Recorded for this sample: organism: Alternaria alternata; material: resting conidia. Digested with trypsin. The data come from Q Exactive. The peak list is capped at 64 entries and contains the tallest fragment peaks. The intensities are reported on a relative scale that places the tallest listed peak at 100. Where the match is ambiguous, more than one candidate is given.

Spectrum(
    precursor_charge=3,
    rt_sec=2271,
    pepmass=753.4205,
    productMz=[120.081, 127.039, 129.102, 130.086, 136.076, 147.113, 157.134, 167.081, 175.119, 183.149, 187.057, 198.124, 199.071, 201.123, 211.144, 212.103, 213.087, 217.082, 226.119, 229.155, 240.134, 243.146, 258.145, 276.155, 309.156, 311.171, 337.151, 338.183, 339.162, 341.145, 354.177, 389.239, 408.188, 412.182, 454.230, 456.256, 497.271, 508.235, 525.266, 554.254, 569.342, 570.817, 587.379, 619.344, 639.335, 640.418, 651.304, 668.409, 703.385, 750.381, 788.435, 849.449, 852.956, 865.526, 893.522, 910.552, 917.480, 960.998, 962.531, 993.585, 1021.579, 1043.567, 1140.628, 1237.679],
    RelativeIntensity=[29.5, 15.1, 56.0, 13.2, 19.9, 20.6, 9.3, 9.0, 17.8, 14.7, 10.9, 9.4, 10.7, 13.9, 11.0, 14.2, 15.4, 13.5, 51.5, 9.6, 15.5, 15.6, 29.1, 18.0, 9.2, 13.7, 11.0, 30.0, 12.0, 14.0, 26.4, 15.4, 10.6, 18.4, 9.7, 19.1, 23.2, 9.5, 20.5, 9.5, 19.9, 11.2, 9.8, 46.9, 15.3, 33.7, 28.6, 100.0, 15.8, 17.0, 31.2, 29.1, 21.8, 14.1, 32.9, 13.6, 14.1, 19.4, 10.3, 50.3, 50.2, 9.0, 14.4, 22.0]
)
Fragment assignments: 147.11 = y1 +K | 276.16 = y2 +E | 389.24 = y3 +I | 587.38 = y5 +VV | 1043.57 = y10 | 1140.63 = y11 +P | 570.82 = y11++ | 1237.68 = y12 +P | 619.34 = y12++ | 456.26 = b4 | 569.34 = b5 +I | 668.41 = b6 +V | 893.52 = b8 +PQ | 1021.58 = b9 +Q | 129.10 = y1-H2O | 130.09 = y1-NH3 | 258.15 = y2-H2O | 157.13 = a2 | 640.42 = a6 | 865.53 = a8 | 993.59 = a9 | 309.16 = internal PPN | 354.18 = internal PQQ | 554.25 = internal PNGGLD
Likeliest peptide: AIDRIVPQQPPNGGLDVVIEK
Estimated confidence: confident, 99%
Mods: none
Chemical formula: C100H168N28O31
Explained intensity: 48%
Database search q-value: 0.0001
Precursor neutral mass: 2257.240 Da
Cleavage: one end was not made by the enzyme